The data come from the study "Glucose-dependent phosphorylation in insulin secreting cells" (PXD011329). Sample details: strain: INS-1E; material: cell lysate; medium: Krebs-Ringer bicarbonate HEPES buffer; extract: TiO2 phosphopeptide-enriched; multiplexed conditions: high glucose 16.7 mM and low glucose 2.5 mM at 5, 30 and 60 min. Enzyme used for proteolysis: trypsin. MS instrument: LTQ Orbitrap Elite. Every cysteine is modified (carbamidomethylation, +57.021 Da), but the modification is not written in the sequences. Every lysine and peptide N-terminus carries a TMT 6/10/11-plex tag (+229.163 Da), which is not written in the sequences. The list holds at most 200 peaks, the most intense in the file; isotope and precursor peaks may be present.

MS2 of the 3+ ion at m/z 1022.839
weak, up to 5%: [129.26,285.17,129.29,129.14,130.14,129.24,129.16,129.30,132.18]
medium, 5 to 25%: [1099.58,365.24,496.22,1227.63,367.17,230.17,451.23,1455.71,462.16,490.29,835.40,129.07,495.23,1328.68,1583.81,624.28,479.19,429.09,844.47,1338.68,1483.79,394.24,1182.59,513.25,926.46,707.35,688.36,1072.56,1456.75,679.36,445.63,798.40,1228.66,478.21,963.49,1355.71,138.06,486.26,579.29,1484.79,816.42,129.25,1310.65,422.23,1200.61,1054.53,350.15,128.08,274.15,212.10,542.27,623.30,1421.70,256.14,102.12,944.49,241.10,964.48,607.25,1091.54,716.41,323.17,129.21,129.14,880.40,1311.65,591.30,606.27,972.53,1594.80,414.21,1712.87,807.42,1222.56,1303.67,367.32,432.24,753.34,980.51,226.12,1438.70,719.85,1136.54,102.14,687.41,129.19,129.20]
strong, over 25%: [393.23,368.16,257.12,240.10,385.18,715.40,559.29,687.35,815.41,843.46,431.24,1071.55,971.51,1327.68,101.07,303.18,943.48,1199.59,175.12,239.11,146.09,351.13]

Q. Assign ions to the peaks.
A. 101.07 is imm(Q); 129.14 is reporter; 129.14 is reporter; 130.14 is reporter; 175.12 is y1+; 226.12 is internal-PQ; 230.17 is intact tag; 257.12 is internal-QQ; 285.17 is y2-H2O+; 303.18 is y2+; 323.17 is internal-PPQ; 365.24 is a1+; 385.18 is internal-QQQ; 393.23 is b1+; 394.24 is b1+ 13C; 414.21 is y3-NH3+; 431.24 is y3+; 432.24 is y3+ 13C; 451.23 is internal-PPQQ; 490.29 is b2+; 513.25 is internal-QQQQ; 542.27 is y4-NH3+; 559.29 is y4+; 579.29 is internal-PPQQQ; 687.35 is y5+; 687.41 is a4+; 688.36 is y5+ 13C; 715.40 is b4+; 815.41 is y6+; 843.46 is b5+; 971.51 is b6+; 1099.58 is b7+; 1199.59 is y9+; 1227.63 is b8+; 1455.71 is y11+

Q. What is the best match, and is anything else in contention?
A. YPPQQQQQQQQQQQQQQQQQQR 0.99

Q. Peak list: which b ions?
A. b1, b2, b4, b5, b6, b7 and b8.